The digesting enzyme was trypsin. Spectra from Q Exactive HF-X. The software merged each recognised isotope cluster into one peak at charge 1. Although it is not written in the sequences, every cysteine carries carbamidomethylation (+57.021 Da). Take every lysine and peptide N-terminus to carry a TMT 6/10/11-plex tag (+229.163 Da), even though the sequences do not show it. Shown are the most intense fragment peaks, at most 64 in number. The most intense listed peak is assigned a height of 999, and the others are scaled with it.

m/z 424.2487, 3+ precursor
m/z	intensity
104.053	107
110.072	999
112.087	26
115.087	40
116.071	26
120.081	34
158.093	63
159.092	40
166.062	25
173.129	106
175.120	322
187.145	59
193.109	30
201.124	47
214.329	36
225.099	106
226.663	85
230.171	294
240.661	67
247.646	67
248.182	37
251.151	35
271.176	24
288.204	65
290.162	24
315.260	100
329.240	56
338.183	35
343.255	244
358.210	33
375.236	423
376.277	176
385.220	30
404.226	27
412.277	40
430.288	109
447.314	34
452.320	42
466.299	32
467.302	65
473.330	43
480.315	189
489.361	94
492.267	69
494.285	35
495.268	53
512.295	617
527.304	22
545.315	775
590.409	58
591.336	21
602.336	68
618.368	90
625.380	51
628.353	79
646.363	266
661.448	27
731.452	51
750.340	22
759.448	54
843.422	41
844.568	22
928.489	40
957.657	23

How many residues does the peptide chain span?
Its length is 9 residues.

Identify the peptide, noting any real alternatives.
LSDTLHSLR - 99%

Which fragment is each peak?
175.12  y1 +R
288.20  y2 +L
375.24  y3 +S
512.30  y4 +H
625.38  y5 +L
928.49  y8 +SDT
343.26  b1 +L
430.29  b2 +S
545.32  b3 +D
646.36  b4 +T
759.45  b5 +L
158.09  y1-NH3
271.18  y2-NH3
358.21  y3-NH3
494.29  y4-H2O
495.27  y4-NH3
247.65  y4-H2O++
412.28  b2-H2O
527.30  b3-H2O
628.35  b4-H2O
315.26  a1
618.37  a4
731.45  a5
173.13  SL-CO internal
201.12  SL internal
225.10  HS internal
251.15  LH internal
338.18  LHS internal
110.07  imm. H
112.09  imm. R-NH3
230.17  tag ion

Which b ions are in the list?
b1, b2, b3, b4 and b5.